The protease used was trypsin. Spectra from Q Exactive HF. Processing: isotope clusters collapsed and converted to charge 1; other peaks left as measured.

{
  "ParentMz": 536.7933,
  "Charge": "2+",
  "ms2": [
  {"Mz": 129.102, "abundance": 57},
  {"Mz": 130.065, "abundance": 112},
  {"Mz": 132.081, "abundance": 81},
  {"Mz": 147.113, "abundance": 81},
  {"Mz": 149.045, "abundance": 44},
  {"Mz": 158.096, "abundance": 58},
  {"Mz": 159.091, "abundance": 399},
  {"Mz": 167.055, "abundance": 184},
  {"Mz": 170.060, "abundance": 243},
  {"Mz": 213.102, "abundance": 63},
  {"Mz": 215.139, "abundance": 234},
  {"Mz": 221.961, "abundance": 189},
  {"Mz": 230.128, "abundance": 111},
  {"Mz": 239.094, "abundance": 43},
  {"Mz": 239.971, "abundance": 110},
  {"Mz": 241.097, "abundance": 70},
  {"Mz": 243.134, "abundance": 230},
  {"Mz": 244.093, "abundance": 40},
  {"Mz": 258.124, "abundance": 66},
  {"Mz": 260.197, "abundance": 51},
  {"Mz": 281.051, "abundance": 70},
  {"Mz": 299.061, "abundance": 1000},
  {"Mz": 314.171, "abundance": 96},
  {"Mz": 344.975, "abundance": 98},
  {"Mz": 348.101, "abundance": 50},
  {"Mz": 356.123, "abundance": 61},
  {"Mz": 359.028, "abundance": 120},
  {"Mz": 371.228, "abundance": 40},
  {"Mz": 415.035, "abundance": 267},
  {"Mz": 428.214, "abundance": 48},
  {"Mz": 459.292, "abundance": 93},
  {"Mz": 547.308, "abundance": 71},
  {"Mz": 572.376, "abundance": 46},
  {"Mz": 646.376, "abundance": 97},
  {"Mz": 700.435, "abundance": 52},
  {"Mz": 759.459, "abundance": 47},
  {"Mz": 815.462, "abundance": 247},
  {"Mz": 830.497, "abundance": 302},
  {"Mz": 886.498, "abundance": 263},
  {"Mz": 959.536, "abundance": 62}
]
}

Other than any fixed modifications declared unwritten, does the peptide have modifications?
Negative.

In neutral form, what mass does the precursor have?
Mass (neutral) 1071.572 Da, computed as (m/z − 1.00728) × 2.

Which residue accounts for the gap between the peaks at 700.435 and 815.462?
The gap comes to 115.027. The residue that fits is aspartate (D), residue mass 115.027.

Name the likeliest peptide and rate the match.
1. WADQLAQLK (firm)

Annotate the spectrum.
129.102 y1-18
147.113 y1
159.091 W immonium
230.128 a2
258.124 b2
260.197 y2
371.228 y3-17
428.214 internal-ADQL
459.292 y4
572.376 y5
700.435 y6
815.462 y7
886.498 y8

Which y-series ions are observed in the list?
y1, y2, y4, y5, y6, y7 and y8.